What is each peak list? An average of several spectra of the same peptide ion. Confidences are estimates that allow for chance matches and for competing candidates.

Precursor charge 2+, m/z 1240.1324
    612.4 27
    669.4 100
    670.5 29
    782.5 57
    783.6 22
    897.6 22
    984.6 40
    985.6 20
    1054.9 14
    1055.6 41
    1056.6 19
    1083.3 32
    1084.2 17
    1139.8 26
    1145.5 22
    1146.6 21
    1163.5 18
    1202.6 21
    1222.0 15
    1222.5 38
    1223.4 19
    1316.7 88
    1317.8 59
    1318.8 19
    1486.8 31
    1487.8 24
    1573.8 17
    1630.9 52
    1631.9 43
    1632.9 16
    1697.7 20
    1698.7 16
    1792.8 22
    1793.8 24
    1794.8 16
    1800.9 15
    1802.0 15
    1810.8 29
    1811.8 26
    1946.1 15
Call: SNIGYGSGLGSGIGGFASDIGPLLNR - very high
Chemical formula: C108H171N31O36 | Calculated monoisotopic mass: 2478.2503 Da | Bond coverage: 13 of 25 | Taxon: Rattus norvegicus
Annotation: 669.4 (y6), 1316.7 (y13), 1317.8 (y13 isotope), 782.5 (y7), 1630.9 (y17), 1631.9 (y17 isotope), 1055.6 (y10), 984.6 (y9), 1083.3 (y23^2), 1486.8 (y15), 670.5 (y6 isotope), 1810.8 (b20), 612.4 (y5), 1139.8 (y24^2), 1811.8 (b20 isotope), 1487.8 (y15 isotope), 897.6 (y8), 783.6 (y7 isotope), 1792.8 (b20-H2O), 1145.5 (b13-H2O), 1202.6 (y11 or b14-H2O), 1697.7 (b19), 985.6 (y9 isotope), 1056.6 (y10 isotope), 1163.5 (b13), 1573.8 (y16), 1698.7 (b19 isotope), 1800.9 (y19), 1802.0 (y19 isotope)

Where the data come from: Sample source (organism): Rattus norvegicus. Dissociation method: CID. Fragment m/z values are accurate only to about 0.5.